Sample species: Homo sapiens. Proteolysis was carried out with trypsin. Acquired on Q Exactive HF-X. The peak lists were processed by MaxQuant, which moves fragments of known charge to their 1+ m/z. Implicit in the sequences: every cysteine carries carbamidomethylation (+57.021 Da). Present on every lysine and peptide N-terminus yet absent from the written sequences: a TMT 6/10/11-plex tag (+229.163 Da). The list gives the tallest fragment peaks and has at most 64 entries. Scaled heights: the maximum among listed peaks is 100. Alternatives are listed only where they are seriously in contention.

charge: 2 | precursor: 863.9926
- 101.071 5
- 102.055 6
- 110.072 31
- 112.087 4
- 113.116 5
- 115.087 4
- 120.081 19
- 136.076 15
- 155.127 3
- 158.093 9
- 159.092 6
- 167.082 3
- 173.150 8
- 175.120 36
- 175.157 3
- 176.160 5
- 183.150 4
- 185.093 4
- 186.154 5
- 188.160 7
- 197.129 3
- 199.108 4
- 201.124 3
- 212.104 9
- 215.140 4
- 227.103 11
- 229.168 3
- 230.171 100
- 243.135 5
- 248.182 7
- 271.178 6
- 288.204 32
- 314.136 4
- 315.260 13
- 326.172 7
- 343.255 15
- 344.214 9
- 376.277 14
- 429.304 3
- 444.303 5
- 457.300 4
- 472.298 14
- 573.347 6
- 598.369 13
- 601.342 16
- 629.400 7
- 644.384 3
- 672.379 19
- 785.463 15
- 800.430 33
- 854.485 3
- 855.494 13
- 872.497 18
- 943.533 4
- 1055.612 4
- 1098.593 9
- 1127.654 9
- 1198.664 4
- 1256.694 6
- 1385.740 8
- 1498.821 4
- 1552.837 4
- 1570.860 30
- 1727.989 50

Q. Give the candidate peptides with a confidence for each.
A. LEEALSPEVLELR, 0.99

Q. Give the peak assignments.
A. 102.06 immonium E | 112.09 immonium R-NH3 | 158.09 y1-NH3 | 175.12 y1 | 230.17 whole tag | 271.18 y2-NH3 | 288.20 y2 | 314.14 int SPE | 315.26 a1 | 326.17 int PEV | 343.26 b1 | 444.30 a2 | 472.30 b2 | 573.35 a3 | 601.34 b3 | 629.40 y5 | 644.38 a4 | 672.38 b4 | 785.46 b5 | 854.49 b6-H2O | 855.49 y7 | 872.50 b6 | 1055.61 y9 | 1098.59 b8